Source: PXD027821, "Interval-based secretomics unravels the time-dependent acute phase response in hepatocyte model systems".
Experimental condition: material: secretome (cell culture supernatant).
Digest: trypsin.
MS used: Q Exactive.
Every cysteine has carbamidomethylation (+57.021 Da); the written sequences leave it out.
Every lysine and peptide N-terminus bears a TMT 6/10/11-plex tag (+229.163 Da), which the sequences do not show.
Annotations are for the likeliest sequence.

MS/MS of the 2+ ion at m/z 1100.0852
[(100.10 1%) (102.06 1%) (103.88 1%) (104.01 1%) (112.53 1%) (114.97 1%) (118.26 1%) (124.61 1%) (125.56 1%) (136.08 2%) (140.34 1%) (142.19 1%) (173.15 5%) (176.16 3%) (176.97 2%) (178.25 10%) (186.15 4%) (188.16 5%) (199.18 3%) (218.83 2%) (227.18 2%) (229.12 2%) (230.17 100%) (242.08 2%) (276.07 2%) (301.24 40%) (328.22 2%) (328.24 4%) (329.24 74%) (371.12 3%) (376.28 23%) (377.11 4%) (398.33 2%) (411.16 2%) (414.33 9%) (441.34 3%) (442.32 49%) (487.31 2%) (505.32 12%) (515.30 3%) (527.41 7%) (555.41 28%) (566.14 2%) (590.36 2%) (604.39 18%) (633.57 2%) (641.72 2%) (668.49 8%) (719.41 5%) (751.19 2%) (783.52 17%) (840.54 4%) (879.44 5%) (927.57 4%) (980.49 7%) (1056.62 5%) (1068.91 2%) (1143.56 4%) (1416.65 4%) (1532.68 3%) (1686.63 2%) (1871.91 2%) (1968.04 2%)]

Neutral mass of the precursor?
2198.156 Da [(m/z − 1.00728) × 2].

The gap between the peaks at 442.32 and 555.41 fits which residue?
Gap: 113.09 | Match: leucine or isoleucine (L/I) | Residue mass: 113.08

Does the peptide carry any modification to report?
No, there is none to report.

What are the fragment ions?
376.28 is y1, 505.32 is y2, 604.39 is y3, 719.41 is y4, 879.44 is y5, 980.49 is y6, 1143.56 is y7, 1416.65 is y10, 329.24 is b1, 442.32 is b2, 555.41 is b3, 668.49 is b4, 783.52 is b5, 840.54 is b6, 927.57 is b7, 1056.62 is b8, 487.31 is y2-H2O, 301.24 is a1, 414.33 is a2, 527.41 is a3, 199.18 is int IL-CO, 227.18 is int IL, 229.12 is int LD, 276.07 is int CD, 377.11 is int TCD, 102.06 is immonium E, 136.08 is immonium Y, 230.17 is intact tag

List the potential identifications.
{"VILLDGSEYTCDVEK": "99%"}

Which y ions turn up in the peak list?
y1, y2, y3, y4, y5, y6, y7 and y10.

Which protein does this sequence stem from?
Band 4.1-like protein 3 (EPB41L3, Q9Y2J2), residues 114 to 128.

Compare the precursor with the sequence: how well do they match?
Calculated m/z 1100.0846 implies an error of +0.6 ppm.

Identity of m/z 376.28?
Peak at m/z 376.28, assigned y1: the last residue (K), charge 1+.